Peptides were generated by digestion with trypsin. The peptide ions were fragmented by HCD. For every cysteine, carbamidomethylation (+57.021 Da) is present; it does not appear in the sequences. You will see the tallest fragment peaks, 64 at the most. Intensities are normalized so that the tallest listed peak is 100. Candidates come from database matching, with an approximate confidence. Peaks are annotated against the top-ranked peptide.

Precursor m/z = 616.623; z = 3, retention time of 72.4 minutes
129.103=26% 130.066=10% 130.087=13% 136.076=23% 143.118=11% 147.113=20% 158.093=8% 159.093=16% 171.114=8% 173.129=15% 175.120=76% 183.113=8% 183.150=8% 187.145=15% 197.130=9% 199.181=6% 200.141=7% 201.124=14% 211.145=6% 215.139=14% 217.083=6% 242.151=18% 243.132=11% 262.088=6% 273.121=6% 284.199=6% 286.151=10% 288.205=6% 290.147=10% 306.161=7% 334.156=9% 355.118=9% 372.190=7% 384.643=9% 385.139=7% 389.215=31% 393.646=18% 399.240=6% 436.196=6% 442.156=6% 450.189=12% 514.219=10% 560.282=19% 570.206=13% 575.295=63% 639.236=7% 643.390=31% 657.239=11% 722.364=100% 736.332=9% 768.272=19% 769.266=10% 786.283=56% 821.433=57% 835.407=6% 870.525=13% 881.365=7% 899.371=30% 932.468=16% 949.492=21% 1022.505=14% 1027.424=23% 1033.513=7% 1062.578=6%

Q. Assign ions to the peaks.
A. 158.093 is y1-NH3, 159.093 is imm(W), 175.120 is y1, 217.083 is internal-SE, 242.151 is internal-LQ, 273.121 is y2-NH3, 290.147 is y2, 306.161 is internal-FW-CO, 334.156 is internal-FW, 355.118 is b3, 372.190 is y3-NH3, 384.643 is b7-H2O++, 389.215 is y3, 393.646 is b7++, 442.156 is b4, 450.189 is b8++, 514.219 is b9++, 570.206 is b5, 575.295 is y4, 639.236 is b6-H2O, 657.239 is b6, 722.364 is y5, 768.272 is b7-H2O, 769.266 is b7-NH3, 786.283 is b7, 821.433 is y6, 835.407 is y14-H2O++, 881.365 is b8-H2O, 899.371 is b8, 932.468 is y7-NH3, 949.492 is y7, 1027.424 is b9, 1062.578 is y8

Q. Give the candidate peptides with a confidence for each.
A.
1. CGHSQSELQVFWVDR: 0.99